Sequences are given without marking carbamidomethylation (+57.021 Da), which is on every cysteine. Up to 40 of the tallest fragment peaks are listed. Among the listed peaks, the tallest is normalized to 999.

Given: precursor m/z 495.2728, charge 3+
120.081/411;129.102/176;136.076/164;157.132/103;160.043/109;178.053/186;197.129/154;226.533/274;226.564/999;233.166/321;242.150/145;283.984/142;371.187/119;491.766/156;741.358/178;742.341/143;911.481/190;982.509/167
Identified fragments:
* 120.081 = imm. F
* 233.166 = a2
* 911.481 = y8
* 741.358 = y6
* 982.509 = y9
* 491.766 = y9(2+)
* 242.150 = internal LAG
* 371.187 = y6(2+)
Rank 1: FIQLAGITHEQAR (90%)
PTMs: none
Molecular formula: C66H106N20O19
Precursor mass error: +1.5 ppm
Backbone bonds with an ion: 3 of 12

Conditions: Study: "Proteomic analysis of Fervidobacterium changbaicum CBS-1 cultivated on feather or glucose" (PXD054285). Origin (species): Fervidobacterium changbaicum. Sample details: strain: CBS-1; genome: CP026721. Proteolytic enzyme: trypsin. Note that the instrument was Orbitrap Exploris 480.